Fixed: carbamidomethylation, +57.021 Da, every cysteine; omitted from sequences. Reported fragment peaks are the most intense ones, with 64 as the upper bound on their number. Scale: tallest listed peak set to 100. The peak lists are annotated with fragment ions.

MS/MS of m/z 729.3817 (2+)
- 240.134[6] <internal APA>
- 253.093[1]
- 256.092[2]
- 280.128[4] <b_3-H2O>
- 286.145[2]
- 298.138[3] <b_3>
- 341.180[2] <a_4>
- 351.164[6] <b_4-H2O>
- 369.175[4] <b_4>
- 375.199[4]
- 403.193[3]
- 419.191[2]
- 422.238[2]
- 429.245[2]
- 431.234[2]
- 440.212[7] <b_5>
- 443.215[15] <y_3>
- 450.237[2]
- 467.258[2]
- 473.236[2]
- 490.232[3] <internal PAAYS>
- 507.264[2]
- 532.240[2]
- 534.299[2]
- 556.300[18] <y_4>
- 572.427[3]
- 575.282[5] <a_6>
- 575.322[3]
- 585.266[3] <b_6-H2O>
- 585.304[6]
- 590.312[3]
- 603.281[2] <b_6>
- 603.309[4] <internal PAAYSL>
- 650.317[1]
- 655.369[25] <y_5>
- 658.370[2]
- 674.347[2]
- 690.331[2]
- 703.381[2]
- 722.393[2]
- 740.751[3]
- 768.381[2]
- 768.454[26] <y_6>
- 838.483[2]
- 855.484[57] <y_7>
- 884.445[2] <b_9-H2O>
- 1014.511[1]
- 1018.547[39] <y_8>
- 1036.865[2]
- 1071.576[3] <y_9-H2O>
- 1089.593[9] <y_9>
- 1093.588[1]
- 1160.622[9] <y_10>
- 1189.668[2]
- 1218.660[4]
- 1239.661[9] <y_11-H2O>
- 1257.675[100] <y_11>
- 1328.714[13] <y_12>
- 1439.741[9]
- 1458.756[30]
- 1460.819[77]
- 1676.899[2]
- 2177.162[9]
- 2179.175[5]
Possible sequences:
1. EAPAAYSLVIMHR - firm, 99%
Precursor mass error: -0.6 ppm
Intensity explained: 65%
Backbone bonds with an ion: 10 of 12
Protein's organism: Mus musculus
Precursor neutral mass: 1456.749 Da

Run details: Sample source (organism): Mus musculus. Sample conditions: treatment: proximity-dependent biotinylation of Lima1 interactors; extract: anti-biotin antibody enrichment of biotinylated peptides. Digestion protease: trypsin. Spectrometer: timsTOF Pro. Note that fragments of known charge are reported as if singly charged.